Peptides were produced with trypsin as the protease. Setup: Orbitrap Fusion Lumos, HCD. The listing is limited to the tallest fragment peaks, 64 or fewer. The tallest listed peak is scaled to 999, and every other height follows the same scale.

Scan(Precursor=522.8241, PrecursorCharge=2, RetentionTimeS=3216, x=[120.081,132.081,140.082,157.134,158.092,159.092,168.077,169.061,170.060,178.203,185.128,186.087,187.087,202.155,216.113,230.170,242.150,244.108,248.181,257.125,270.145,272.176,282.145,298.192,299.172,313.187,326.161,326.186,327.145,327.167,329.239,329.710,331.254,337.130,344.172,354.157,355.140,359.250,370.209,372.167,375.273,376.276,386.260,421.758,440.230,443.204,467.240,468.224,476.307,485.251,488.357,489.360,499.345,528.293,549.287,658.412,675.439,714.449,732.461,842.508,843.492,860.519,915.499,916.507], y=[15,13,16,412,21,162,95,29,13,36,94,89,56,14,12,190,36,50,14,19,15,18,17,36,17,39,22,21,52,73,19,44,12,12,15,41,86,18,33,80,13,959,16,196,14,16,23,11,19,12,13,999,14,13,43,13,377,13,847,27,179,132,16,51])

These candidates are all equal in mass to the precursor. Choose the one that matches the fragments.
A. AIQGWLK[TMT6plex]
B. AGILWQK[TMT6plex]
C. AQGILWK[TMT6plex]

AIQGWLK[TMT6plex], listed as A. The b and y ion matches total 8 for A, 2 for B and 4 for C.

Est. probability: 0.98
Ions assigned:
157.134 → a2+
158.092 → internal-QG-CO
159.092 → immonium W
185.128 → b2+
186.087 → internal-QG
216.113 → internal-GW-CO
230.170 → tag ion
242.150 → internal-IQ
244.108 → internal-GW
299.172 → internal-IQG
313.187 → b3+
359.250 → y1-NH3+
370.209 → b4+
372.167 → internal-QGW
376.276 → y1+
485.251 → internal-IQGW
489.360 → y2+
658.412 → y3-NH3+
675.439 → y3+
714.449 → y4-H2O+
732.461 → y4+
843.492 → y5-NH3+
860.519 → y5+